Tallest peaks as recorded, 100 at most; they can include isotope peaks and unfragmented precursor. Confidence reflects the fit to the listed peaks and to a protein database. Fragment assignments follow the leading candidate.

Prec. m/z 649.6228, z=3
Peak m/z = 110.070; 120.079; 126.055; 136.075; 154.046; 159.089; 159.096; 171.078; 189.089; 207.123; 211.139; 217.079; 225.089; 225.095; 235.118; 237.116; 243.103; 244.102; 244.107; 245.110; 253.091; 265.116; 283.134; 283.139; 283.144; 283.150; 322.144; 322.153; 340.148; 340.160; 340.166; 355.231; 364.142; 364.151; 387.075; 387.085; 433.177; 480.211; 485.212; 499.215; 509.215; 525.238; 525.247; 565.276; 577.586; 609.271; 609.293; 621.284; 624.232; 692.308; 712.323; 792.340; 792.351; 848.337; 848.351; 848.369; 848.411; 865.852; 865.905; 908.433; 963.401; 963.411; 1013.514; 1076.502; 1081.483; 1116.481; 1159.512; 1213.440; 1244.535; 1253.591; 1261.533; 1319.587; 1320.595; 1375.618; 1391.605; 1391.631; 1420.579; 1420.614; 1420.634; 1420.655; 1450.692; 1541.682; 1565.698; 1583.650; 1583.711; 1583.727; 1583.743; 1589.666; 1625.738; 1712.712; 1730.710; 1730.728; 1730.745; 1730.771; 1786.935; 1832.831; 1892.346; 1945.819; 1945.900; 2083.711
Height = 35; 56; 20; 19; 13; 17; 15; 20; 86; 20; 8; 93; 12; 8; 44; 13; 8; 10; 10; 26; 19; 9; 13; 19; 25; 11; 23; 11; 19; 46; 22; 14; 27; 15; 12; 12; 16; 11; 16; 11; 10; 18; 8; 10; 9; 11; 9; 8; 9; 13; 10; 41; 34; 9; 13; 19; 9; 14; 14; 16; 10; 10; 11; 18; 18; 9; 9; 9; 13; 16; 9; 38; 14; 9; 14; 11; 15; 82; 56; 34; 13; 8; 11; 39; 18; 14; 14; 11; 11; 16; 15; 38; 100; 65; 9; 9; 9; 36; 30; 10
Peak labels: 110.070 = Imm-H; 120.079 = Imm-F; 136.075 = Imm-Y; 159.089 = Imm-W; 189.089 = a2; 217.079 = b2; 225.095 = y2-H2O; 283.139 = internal-GQP; 322.153 = y3-H2O; 340.160 = y3; 364.151 = b3; 525.238 = y5; 792.351 = y13 2+; 848.369 = y7; 865.905 = y14 2+; 963.411 = y8; 1076.502 = y9; 1081.483 = b9-H2O; 1244.535 = y10-H2O; 1319.587 = y11; 1320.595 = y11 isotope; 1420.634 = y12; 1565.698 = y13-H2O; 1583.711 = y13; 1589.666 = b13-H2O; 1730.771 = y14
Best candidate: SEFYTGWLDHWGQPHS
Estimated confidence: confident, 99%
Not ruled out: -
PTMs: none
Chemical formula: C91H115N23O26
Matched intensity: 37%
Bond coverage: 9 of 15
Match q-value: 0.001
Source protein: Beta-galactosidase (GLB1, P16278)
Location: 267-282
Protein's organism: Homo sapiens
Order not shown by the fragments: S1-E2, G6-W7, H10-W11, G12-Q13, P14-S16

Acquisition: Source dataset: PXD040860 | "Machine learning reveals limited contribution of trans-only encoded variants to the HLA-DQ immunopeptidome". This one is from Homo sapiens. Experimental condition: run type: fraction series; strain: IHW09061; material: HLA-homozygous B lymphoblastoid cells; medium: RPMI with 15% fetal bovine serum and sodium pyruvate; extract: HLA-DQ-bound peptides (SPVL3 antibody affinity eluate); fraction: RP-HPLC fraction 24. Protease digestion: not performed. Instrument used: TripleTOF 5600.